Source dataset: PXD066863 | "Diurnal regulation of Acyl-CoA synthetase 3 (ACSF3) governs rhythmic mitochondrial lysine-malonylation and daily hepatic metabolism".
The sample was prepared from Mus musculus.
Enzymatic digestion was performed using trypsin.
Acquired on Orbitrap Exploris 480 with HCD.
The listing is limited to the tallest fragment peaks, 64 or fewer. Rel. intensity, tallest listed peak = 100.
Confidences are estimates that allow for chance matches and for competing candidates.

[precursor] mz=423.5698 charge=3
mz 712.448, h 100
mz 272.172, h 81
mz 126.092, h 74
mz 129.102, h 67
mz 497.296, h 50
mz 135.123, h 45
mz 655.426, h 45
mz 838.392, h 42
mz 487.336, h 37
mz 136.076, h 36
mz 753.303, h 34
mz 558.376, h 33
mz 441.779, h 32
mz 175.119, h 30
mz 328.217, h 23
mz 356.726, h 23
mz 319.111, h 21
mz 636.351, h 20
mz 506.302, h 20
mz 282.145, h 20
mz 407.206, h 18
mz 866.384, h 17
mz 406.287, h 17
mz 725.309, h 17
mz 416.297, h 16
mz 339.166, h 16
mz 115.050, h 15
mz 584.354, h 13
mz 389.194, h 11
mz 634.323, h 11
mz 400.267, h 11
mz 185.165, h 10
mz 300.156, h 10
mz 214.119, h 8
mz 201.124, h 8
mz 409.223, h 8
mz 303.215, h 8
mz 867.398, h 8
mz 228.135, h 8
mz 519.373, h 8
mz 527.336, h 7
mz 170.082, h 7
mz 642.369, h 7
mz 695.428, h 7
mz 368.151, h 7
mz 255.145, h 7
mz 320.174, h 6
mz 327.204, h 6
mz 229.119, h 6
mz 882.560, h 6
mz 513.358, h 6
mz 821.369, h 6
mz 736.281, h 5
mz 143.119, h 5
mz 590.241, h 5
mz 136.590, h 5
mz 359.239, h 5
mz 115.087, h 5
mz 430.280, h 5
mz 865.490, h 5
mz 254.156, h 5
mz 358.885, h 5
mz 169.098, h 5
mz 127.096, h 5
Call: GGVEK(mal)GPAALRK
Estimated probability: 99%
Lower-ranked matches: none in contention
Molecular formula: C54H93N17O18
Monoisotopic mass: 1267.6884 Da
Precursor mass error: -0.7 ppm
Matched intensity: 32%
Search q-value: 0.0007
Taxon: Mus musculus
Residues the ladder does not order: E4-K5, R11-K12
Ions assigned: 303.215 y2; 416.297 y3; 487.336 y4; 558.376 y5; 655.426 y6; 328.217 y6++; 712.448 y7; 356.726 y7++; 115.050 b2; 214.119 b3; 129.102 y1-H2O; 695.428 y7-NH3